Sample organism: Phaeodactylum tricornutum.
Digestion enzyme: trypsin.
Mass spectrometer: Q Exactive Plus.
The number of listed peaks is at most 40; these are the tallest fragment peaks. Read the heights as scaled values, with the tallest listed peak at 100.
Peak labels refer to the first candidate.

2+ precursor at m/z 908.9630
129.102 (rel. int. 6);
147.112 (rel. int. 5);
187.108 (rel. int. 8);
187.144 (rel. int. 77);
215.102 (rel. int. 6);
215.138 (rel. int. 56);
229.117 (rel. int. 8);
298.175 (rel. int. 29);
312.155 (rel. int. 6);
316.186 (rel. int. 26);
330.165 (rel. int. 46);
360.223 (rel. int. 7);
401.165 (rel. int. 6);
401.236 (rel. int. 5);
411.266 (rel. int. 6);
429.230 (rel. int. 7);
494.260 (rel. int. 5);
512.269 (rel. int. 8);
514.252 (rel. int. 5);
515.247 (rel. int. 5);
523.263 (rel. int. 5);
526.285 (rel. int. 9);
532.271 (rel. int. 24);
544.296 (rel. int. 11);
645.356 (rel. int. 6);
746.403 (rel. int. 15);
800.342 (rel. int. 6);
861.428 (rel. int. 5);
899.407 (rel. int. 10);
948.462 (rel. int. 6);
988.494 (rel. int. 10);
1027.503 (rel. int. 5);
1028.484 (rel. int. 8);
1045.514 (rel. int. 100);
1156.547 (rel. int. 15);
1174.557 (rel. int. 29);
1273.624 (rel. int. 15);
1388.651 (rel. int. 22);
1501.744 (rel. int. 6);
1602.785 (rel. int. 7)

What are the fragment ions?
m/z 129.102: y1-H2O
m/z 147.112: y1
m/z 187.108: internal DV-CO
m/z 187.144: a2
m/z 215.102: internal DV
m/z 215.138: b2
m/z 229.117: internal LD
m/z 298.175: b3-H2O
m/z 312.155: internal TLD-H2O
m/z 316.186: b3
m/z 330.165: internal TLD
m/z 360.223: y3
m/z 401.165: internal PSDT
m/z 429.230: internal TLDV
m/z 514.252: internal PSDTI
m/z 515.247: y4-NH3
m/z 523.263: y9^2+
m/z 526.285: b5-H2O
m/z 532.271: y4
m/z 544.296: b5
m/z 645.356: y5
m/z 746.403: y6
m/z 861.428: y7
m/z 948.462: y8
m/z 1027.503: y9-H2O
m/z 1028.484: y9-NH3
m/z 1045.514: y9
m/z 1156.547: y10-H2O
m/z 1174.557: y10
m/z 1273.624: y11
m/z 1388.651: y12
m/z 1501.744: y13
m/z 1602.785: y14

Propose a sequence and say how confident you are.
  TITLDVEPSDTID(+57.02)NVK, 90%

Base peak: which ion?
Ion: y9. m/z: 1045.514. Corresponds to the last 9 residues (PSDTIDNVK), charge 1+.

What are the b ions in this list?
b2, b3 and b5.